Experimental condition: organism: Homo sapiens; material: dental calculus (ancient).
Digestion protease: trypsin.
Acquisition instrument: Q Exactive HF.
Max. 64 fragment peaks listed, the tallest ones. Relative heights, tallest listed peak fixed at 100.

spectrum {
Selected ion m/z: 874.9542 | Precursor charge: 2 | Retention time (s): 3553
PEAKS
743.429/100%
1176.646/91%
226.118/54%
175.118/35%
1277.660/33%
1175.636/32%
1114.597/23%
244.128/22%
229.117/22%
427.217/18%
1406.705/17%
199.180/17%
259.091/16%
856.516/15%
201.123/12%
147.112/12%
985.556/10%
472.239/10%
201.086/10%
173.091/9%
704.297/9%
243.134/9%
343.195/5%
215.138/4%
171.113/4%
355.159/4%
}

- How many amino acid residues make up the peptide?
  Number of residues: 16.

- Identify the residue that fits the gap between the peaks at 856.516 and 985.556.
  Gap 129.040: glutamate (E), residue mass 129.043.

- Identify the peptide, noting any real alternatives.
  GSVVEYEEIPSELVAK, probability 99%

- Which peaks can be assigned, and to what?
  [(743.429, "y7"), (226.118, "b3-H2O"), (1277.660, "y11"), (1114.597, "y10"), (244.128, "b3"), (229.117, "int(VE)"), (427.217, "int(EIPS)"), (1406.705, "y12"), (259.091, "int(EE)"), (856.516, "y8"), (201.123, "y2-NH3"), (147.112, "y1"), (985.556, "y9"), (472.239, "b5"), (243.134, "int(EI)"), (343.195, "b4"), (215.138, "int(EI-CO)"), (171.113, "int(VA)")]

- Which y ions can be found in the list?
  y1, y7, y8, y9, y10, y11 and y12.